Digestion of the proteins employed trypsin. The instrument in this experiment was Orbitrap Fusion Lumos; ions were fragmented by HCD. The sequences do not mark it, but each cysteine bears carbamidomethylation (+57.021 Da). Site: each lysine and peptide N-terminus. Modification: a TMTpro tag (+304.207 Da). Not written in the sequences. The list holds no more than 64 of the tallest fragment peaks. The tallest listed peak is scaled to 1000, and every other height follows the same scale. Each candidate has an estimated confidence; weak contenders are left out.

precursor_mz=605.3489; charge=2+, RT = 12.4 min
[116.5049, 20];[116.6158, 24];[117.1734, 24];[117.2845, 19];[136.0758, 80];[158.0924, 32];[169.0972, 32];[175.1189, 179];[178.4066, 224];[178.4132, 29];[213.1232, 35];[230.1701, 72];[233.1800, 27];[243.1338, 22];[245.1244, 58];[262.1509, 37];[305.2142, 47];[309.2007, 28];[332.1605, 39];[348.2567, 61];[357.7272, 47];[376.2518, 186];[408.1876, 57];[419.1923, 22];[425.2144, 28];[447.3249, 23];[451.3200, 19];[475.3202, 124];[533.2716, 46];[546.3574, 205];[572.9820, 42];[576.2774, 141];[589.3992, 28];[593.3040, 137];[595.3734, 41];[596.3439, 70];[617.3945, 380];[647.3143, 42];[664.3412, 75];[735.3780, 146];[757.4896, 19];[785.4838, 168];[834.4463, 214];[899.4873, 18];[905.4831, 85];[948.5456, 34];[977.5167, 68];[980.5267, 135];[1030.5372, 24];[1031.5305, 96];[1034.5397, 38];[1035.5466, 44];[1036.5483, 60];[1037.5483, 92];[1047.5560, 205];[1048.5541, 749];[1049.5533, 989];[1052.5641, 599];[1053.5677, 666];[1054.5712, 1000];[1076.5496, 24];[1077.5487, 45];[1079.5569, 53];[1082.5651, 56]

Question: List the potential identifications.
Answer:
1) AVAAPAYSR, secure

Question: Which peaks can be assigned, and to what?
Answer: 175.1189 y1 +R, 262.1509 y2 +S, 425.2144 y3 +Y, 593.3040 y5 +PA, 664.3412 y6 +A, 735.3780 y7 +A, 834.4463 y8 +V, 376.2518 b1 +A, 475.3202 b2 +V, 546.3574 b3 +A, 617.3945 b4 +A, 785.4838 b6 +PA, 948.5456 b7 +Y, 158.0924 y1-NH3, 245.1244 y2-NH3, 408.1876 y3-NH3, 576.2774 y5-NH3, 647.3143 y6-NH3, 348.2567 a1, 447.3249 a2, 589.3992 a4, 757.4896 a6, 596.3439 parent-H2O(2+), 332.1605 internal PAY, 419.1923 internal PAYS, 136.0758 immonium Y, 305.2142 cleaved tag

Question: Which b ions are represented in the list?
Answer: b1, b2, b3, b4, b6 and b7.

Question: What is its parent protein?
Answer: Heat shock protein beta-1 (HSPB1, P04792), residues 67 to 75.

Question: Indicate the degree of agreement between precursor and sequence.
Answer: The calculated m/z comes out at 605.3492, for an error of -0.5 ppm.